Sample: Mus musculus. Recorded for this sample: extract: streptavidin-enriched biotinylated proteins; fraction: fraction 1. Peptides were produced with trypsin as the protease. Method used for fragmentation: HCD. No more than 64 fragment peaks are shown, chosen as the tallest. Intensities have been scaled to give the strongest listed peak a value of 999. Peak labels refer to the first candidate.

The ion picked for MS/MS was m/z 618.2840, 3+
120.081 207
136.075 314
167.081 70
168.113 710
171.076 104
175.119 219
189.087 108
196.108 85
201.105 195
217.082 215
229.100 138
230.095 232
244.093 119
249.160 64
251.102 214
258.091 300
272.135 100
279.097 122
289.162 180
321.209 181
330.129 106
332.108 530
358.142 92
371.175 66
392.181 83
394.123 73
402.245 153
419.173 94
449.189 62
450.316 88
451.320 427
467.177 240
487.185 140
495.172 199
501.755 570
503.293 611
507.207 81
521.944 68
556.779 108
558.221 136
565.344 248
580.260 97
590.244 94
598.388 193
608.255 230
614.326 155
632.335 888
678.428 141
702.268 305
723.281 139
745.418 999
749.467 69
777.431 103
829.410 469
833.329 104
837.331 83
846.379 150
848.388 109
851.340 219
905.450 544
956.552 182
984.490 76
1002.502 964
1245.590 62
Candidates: unknown
Precursor neutral mass: 1851.830 Da